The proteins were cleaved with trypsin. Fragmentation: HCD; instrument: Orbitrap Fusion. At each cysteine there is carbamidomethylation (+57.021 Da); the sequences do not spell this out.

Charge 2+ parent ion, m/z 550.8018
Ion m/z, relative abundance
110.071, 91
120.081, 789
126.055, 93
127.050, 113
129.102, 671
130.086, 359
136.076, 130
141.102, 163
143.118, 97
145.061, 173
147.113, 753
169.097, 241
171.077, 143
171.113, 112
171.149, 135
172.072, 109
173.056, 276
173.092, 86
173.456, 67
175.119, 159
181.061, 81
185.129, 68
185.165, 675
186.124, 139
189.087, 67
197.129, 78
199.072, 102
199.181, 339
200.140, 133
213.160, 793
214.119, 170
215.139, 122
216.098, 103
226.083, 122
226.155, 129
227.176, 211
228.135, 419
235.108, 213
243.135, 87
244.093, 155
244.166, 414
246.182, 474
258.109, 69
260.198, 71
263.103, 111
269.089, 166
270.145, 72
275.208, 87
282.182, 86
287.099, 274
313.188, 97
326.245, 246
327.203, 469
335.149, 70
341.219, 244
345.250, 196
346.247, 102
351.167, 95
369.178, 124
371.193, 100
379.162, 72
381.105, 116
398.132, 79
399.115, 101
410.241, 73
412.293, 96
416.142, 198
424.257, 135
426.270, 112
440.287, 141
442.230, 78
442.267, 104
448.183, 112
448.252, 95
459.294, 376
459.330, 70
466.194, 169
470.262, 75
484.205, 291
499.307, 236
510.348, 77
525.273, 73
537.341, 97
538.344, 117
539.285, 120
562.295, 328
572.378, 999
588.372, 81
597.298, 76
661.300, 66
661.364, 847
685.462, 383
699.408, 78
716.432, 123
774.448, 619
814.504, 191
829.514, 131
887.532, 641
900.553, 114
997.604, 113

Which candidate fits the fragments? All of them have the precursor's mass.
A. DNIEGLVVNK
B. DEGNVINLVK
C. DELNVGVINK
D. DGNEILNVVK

Option D. Count of matched b and y ions: 3 for A, 4 for B, 1 for C and 10 for D.

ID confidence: 0.99
Fragment ions: 129.10 y1-H2O, 130.09 y1-NH3, 145.06 a2, 147.11 y1, 173.06 b2, 246.18 y2, 269.09 b3-H2O, 287.10 b3, 313.19 int. NVV, 327.20 int. LNV, 341.22 int. ILN, 345.25 y3, 398.13 b4-H2O, 399.12 b4-NH3, 416.14 b4, 426.27 int. LNVV, 440.29 int. ILNV, 442.27 y4-NH3, 459.29 y4, 470.26 int. NEIL, 572.38 y5, 685.46 y6, 814.50 y7
Looks chimeric with: ESDFATPAIQEIAKK, 3+, precursor 549.96. Ions: 275.21 y2, 346.25 y3, 459.33 y4, 588.37 y5, 716.43 y6, 829.51 y7, 900.55 y8, 997.60 y9